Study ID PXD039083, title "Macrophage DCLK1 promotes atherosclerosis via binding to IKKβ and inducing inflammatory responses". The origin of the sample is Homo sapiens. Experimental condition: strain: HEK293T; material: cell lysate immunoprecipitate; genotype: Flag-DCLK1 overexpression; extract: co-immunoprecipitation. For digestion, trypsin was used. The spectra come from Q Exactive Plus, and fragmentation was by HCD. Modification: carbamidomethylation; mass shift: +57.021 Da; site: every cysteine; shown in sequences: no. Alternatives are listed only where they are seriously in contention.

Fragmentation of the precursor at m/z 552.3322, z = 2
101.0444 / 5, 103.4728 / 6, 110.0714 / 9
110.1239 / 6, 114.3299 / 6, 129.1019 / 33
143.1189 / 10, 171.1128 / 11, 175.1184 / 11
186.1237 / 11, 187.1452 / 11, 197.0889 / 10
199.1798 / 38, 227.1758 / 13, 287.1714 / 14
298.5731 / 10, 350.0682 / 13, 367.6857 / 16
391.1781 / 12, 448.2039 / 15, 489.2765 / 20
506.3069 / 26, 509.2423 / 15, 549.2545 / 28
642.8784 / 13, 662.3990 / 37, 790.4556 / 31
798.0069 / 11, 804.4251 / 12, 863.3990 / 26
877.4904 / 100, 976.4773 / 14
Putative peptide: LLSQGVIAFR
P(correct): 99%
Modifications: none; Chemical formula: C51H86N14O13; Calculated mass: 1102.6499 Da; Share of listed intensity explained: 46%; Backbone bonds with an ion: 5 of 9; Protein: S-phase kinase-associated protein 2 (SKP2, Q13309); Protein positions: 155-164; Observed mass: 1102.650 Da; Order taken from the database: G5-V6, I7-F9
Annotation:
175.1184,y1
199.1798,a2
227.1758,b2
489.2765,y4-NH3
506.3069,y4
662.3990,y6
790.4556,y7
877.4904,y8